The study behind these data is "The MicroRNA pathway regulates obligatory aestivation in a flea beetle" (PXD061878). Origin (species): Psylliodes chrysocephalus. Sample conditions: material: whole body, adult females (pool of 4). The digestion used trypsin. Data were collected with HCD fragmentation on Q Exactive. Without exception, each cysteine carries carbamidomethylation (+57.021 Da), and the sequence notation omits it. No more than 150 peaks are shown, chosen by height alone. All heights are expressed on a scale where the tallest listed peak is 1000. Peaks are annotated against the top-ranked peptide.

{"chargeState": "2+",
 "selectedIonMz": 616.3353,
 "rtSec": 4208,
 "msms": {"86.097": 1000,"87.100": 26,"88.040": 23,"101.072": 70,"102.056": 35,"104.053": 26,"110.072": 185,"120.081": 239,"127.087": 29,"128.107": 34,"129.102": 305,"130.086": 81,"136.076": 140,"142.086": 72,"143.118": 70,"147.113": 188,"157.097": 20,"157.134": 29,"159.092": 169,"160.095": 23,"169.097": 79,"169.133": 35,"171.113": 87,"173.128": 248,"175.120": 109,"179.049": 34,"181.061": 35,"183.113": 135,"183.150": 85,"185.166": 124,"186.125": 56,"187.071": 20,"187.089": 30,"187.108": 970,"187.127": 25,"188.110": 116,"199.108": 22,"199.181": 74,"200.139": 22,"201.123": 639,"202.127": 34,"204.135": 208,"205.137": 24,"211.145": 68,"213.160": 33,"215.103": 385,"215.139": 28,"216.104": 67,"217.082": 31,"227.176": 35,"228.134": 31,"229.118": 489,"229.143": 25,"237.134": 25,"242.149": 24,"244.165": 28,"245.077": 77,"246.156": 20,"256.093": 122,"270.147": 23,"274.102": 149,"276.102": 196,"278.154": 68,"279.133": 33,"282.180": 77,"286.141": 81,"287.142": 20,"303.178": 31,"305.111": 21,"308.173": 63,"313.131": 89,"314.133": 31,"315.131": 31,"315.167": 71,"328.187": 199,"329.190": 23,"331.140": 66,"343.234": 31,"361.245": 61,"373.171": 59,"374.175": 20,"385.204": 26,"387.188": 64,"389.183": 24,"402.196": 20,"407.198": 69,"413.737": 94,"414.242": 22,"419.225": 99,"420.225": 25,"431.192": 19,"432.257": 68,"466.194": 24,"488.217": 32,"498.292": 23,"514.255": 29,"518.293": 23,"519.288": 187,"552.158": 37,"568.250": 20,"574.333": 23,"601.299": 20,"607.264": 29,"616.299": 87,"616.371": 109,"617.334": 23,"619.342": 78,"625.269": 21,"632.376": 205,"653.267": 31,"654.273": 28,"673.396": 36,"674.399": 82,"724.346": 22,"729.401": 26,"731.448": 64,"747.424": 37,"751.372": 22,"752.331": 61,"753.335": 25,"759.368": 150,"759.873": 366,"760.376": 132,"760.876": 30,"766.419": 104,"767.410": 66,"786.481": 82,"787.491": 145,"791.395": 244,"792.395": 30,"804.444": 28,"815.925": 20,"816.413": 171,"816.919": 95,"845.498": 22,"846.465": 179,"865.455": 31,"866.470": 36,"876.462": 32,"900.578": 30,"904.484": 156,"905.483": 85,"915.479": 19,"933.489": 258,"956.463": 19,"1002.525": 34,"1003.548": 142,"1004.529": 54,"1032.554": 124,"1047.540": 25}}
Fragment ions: 147.113 y1 | 278.154 y2 | 407.198 y3 | 619.342 y5 | 791.395 y7 | 904.484 y8 | 1003.548 y9 | 229.118 b2 | 328.187 b3 | 498.292 b5 | 129.102 y1-H2O | 130.086 y1-NH3 | 389.183 y3-H2O | 88.040 a1 | 201.123 a2 | 286.141 int IGD | 86.097 immonium L/I | 102.056 immonium E | 104.053 immonium M | 87.100 immonium L/I isotope | 202.127 a2 isotope | 287.142 int IGD isotope | 329.190 b3 isotope | 792.395 y7 isotope | 905.483 y8 isotope
Candidate: DIVIGDLVEMK (confidence 0.99)
PTMs: none
Formula: C54H94N12O18S
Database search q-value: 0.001